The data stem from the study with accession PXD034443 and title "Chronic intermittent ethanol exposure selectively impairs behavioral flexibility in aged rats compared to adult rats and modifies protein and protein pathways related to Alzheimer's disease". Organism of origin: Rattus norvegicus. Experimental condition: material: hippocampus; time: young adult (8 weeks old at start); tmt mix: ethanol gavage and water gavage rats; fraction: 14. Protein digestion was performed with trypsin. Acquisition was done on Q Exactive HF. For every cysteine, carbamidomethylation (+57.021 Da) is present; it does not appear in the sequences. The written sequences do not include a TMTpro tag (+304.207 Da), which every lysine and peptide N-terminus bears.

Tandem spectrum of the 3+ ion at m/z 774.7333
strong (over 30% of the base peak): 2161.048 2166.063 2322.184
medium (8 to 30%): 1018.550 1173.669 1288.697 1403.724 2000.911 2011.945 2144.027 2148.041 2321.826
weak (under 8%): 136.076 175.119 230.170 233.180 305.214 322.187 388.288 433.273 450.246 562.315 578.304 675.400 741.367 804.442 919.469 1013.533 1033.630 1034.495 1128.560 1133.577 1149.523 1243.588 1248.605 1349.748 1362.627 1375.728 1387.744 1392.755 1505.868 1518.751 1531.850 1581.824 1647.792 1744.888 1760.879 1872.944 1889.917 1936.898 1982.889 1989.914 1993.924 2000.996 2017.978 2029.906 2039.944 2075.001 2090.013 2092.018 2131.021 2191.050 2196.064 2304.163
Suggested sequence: QELEDN[+0.9840]DKYQQFR 0.99
Modifications: deamidation on N6 | Chemical formula: C89[13C]14H158N22[15N]4O34 | Precursor error: -0.2 ppm | Explained intensity: 40% | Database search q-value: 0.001 | Precursor neutral mass: 2321.178 Da
Explained peaks: [(136.076, "immonium Y"), (175.119, "y1"), (305.214, "tag ion"), (322.187, "y2"), (433.273, "b1"), (450.246, "y3"), (562.315, "b2"), (578.304, "y4"), (675.400, "b3"), (741.367, "y5"), (804.442, "b4"), (919.469, "b5"), (1034.495, "b6"), (1149.523, "b7"), (1173.669, "y6"), (1288.697, "y7"), (1403.724, "y8"), (1518.751, "y9"), (1581.824, "b8"), (1647.792, "y10"), (1744.888, "b9"), (1760.879, "y11"), (1872.944, "b10"), (1889.917, "y12"), (2000.996, "b11"), (2322.184, "prec")]